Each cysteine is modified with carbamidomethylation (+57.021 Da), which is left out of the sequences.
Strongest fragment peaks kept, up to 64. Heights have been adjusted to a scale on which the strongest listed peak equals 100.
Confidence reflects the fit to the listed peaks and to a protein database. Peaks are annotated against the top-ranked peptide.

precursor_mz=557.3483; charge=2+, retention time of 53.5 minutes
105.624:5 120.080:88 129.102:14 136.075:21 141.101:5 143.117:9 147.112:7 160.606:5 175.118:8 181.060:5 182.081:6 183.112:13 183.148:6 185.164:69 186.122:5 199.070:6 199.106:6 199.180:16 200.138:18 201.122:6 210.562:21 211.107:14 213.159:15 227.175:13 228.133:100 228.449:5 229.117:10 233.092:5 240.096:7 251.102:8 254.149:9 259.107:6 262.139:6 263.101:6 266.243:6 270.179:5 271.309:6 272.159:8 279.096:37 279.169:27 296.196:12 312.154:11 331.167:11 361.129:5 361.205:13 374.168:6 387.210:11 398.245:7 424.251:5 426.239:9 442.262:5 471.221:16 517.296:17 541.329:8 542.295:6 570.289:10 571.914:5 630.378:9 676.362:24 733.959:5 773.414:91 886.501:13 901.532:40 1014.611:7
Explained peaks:
129.102 → y1-H2O
147.112 → y1
185.164 → a2
213.159 → b2
262.139 → y2
270.179 → b3
361.205 → y3
442.262 → y4-H2O
517.296 → y5
630.378 → y6
901.532 → y9
1014.611 → y10
Best match: VIGTLLGVVDK
Est. probability: 99%
Modifications: none
Molecular formula: C51H92N12O15
Calculated monoisotopic mass: 1112.6805 Da
Mass error: +1.4 ppm
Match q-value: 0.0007
From protein: Eukaryotic translation initiation factor 3 subunit F (LOC116301758, A0A6P8IJ43)
Protein positions: 33-43
Order not fixed by the main ion series: T4-L5, G7-V8

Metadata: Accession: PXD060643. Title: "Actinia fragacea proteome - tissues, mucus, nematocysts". Derived from Actinia fragacea. Recorded for this sample: extract: SDT buffer protein extract, trypsin digest. Digest: trypsin. MS/MS acquired on Q Exactive HF.